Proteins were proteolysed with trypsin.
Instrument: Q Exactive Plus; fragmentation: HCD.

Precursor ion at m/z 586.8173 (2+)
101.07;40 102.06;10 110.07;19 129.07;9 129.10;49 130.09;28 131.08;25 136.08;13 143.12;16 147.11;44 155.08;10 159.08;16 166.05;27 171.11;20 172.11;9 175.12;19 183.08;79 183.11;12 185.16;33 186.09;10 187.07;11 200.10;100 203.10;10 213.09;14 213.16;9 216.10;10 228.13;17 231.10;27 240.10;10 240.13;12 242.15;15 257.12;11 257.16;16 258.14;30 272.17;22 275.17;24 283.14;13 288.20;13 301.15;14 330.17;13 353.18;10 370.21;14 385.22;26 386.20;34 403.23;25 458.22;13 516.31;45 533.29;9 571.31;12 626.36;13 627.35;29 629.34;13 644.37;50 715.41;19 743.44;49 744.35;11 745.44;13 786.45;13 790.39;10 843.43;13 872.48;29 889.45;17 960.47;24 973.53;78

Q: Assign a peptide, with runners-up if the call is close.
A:
  AQTEVQLQQK (0.99)

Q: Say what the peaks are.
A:
101.07,immonium Q
102.06,immonium E
129.10,y1-18
130.09,y1-17
147.11,y1
172.11,a2
183.08,b2-17
200.10,b2
203.10,int(TE-28)
213.09,int(TE-18)
228.13,int(VQ)
231.10,int(TE)
242.15,int(QL)
257.12,int(QQ)
257.16,y2-18
258.14,y2-17
275.17,y2
283.14,b3-18
301.15,b3
330.17,int(TEV)
370.21,int(QLQ)
385.22,y3-18
386.20,y3-17
403.23,y3
516.31,y4
627.35,y5-17
644.37,y5
743.44,y6
872.48,y7
973.53,y8